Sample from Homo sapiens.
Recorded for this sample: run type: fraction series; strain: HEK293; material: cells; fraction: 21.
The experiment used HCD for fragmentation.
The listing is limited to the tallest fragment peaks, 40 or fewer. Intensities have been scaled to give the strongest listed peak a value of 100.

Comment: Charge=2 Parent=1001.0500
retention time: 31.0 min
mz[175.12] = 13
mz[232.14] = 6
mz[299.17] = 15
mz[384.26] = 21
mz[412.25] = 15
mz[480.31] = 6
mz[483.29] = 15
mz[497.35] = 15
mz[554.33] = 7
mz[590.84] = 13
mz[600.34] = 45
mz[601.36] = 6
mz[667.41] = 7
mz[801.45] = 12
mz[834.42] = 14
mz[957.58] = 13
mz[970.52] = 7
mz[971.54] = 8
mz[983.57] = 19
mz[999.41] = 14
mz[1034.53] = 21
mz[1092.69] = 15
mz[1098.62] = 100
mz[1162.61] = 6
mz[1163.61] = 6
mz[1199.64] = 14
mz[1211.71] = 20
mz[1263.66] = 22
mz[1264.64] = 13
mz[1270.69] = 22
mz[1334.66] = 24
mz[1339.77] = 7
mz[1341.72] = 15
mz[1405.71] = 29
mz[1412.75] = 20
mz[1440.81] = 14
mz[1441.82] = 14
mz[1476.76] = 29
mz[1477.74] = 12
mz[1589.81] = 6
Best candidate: AGIGLLAAATQSLSM[Oxidation]PASLGR - strong
Chemical formula: C85H149N25O28S
Backbone bonds with an ion: 10 of 20
Source protein: Matrin-3 (MATR3, P43243)
Residues: 24-44
Organism: Homo sapiens
Neutral mass: 2000.085 Da
Order not fixed by the main ion series: A1-G4, A9-Q11, S12-L13, S14-M15, P16-L19
Assignments: {"175.12": "y1", "232.14": "y2", "299.17": "b4", "384.26": "a5", "412.25": "b5", "600.34": "y6", "667.41": "b8", "834.42": "y8", "970.52": "y10-64", "1034.53": "y10", "1199.64": "y12-64", "1334.66": "y13", "1405.71": "y14", "1412.75": "y15-64", "1476.76": "y15", "1589.81": "y16"}